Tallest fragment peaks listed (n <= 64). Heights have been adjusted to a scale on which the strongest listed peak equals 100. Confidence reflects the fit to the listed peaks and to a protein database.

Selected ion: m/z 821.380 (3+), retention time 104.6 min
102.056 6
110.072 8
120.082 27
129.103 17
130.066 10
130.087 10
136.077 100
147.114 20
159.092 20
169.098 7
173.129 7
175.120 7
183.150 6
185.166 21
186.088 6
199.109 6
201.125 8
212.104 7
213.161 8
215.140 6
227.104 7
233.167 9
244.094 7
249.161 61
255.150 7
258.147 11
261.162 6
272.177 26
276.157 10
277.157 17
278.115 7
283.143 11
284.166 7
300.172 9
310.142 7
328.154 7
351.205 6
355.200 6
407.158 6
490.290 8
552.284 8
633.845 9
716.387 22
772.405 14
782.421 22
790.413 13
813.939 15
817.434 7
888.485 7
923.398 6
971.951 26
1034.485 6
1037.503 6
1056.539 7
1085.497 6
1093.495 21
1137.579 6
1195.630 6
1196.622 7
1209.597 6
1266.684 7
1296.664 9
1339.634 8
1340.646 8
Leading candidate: LYGGEPANFLDC[+57.0215]GGTATPETIEK, carrying a sodium ion in place of a proton (+21.982 Da) at an undetermined site
Probability: 40%
Peaks accounted for: 102.06 imm E | 120.08 imm F | 129.10 y1-H2O | 130.09 y1-NH3 | 136.08 imm Y | 147.11 y1 | 169.10 int. PA | 186.09 int. AN | 199.11 int. TP | 215.14 int. TI | 227.10 int. EP | 233.17 int. FL-CO | 244.09 int. GGE | 249.16 a2 | 258.15 y2-H2O | 261.16 int. FL | 276.16 y2 | 277.16 b2 | 278.12 int. YGG | 283.14 int. PAN | 310.14 int. TPE-H2O | 328.15 int. TPE | 407.16 int. YGGE | 490.29 y4 | 552.28 y11^2 | 716.39 y6 | 817.43 y7 | 971.95 y18^2 | 1093.50 y21^2

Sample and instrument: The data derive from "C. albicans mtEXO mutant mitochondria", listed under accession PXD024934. The sample comes from Candida albicans. Experimental condition: material: isolated mitochondria; extract: FASP trypsin digest. Digestion of the proteins employed trypsin. Data were collected with HCD fragmentation on LTQ Orbitrap Elite.